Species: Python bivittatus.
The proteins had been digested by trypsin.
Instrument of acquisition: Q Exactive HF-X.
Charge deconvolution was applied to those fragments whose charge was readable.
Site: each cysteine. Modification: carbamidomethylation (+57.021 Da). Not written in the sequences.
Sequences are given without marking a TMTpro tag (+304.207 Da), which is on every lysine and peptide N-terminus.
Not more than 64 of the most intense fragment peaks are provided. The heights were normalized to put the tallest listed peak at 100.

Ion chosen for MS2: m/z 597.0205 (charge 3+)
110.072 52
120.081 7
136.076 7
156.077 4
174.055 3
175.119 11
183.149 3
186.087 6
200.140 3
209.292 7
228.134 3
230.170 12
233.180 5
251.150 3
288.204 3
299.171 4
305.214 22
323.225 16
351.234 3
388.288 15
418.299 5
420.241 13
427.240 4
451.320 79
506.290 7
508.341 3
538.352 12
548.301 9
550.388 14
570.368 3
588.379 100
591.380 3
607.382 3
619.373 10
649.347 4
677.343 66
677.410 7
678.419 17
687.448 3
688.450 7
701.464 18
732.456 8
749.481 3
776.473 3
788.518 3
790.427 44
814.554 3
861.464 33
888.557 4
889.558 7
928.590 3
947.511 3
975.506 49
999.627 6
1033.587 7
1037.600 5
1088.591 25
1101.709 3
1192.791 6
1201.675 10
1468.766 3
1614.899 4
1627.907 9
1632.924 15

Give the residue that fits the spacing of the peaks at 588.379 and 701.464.
The match is leucine or isoleucine (L/I): gap 113.085, residue mass 113.084.

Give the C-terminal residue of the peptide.
Lysine (K)

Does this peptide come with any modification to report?
Nope.

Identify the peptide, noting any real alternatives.
DQELANLLHK
Confidence: high
Could also be: none close

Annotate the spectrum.
588.379 y2, 451.320 y1, 677.343 b3, 110.072 H immonium, 975.506 b6, 790.427 b4, 861.464 b5, 1088.591 b7, 305.214 tag ion, 701.464 y3, 420.241 b1, 1201.675 b8, 548.301 b2, 999.627 y6, 186.087 int. AN, 649.347 a3, 299.171 int. LAN, 351.234 y3(2+), 928.590 y5, 814.554 y4, 200.140 int. NL-CO, 251.150 int. LH, 228.134 int. NL, 947.511 a6, 570.368 y2-H2O

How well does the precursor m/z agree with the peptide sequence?
The theoretical m/z is 597.0203, which gives an error of +0.3 ppm.

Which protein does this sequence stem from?
Transducin beta-like protein 3 (TBL3, A0A9F2R8M7), residues 97 to 106.